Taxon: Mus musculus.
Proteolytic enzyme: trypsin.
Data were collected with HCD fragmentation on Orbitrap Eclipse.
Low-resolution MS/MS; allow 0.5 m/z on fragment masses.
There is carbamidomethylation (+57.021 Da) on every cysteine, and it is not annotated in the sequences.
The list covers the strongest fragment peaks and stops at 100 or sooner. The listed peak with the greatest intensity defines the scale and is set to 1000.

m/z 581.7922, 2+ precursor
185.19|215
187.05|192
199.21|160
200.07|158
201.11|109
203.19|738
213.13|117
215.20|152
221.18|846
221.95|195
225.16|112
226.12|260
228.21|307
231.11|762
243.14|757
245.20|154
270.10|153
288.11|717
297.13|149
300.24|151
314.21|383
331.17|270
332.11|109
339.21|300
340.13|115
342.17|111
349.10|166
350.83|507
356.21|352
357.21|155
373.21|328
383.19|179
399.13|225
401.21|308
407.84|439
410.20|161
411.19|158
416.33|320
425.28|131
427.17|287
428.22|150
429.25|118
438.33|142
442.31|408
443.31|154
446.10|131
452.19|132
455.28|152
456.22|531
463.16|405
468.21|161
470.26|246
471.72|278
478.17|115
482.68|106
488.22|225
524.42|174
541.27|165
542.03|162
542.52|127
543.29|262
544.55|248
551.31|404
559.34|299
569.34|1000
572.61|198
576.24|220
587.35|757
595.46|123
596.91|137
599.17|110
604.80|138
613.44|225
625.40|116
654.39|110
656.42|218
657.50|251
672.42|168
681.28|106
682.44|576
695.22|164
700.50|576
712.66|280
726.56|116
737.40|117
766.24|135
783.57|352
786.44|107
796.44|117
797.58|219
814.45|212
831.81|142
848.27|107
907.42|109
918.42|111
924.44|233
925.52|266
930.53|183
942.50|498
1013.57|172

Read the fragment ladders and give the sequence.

Precursor m/z 581.7922, charge 2+, neutral mass 1161.570 Da.

y series, C-terminal residue first, counted from water plus a proton (19.018):
y2 221.18: +202.16 = a gap that may be A + M, or D + S, or T + T (this step gives no order)
y3 349.10: +127.92 = K/Q
y4 463.16: +114.06 = N
y5 576.24: +113.08 = L/I
Between the last y ion and the whole peptide (MH+): 586.34 = an unresolved gap

b series (read from the N-terminus; start 1.007, a proton):
b2 231.11: +230.10 = a gap that may be D + D, or E + T, or M + V (this step gives no order)
b3 288.11: +57.00 = G
b4 401.21: +113.10 = L/I
b5 488.22: +87.01 = S
b6 587.35: +99.13 = V
b7 700.50: +113.15 = L/I
b8 814.45: +113.95 = N
b9 942.50: +128.05 = K/Q
b10 1013.57: +71.07 = A
The whole peptide (MH+ - H2O) lies 131.00 above the last b ion, matching M

Putting the steps together: (230.10 Da)GLSVLN(K/Q)AM. This is not a full sequence. L is written for L/I.

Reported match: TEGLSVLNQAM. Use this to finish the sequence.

Gap 230.10 -> TE (230.090)
Whole peptide: calculated 1161.570 Da, measured 1161.570.

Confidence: 0.99
Peaks accounted for:
m/z 221.18: y2
m/z 349.10: y3
m/z 463.16: y4
m/z 576.24: y5
m/z 231.11: b2
m/z 288.11: b3
m/z 401.21: b4
m/z 488.22: b5
m/z 587.35: b6
m/z 700.50: b7
m/z 814.45: b8
m/z 942.50: b9
m/z 1013.57: b10
m/z 331.17: y3-H2O
m/z 213.13: b2-H2O
m/z 270.10: b3-H2O
m/z 383.19: b4-H2O
m/z 470.26: b5-H2O
m/z 569.34: b6-H2O
m/z 682.44: b7-H2O
m/z 796.44: b8-H2O
m/z 925.52: b9-NH3
m/z 373.21: a4
m/z 203.19: a2 or y2-H2O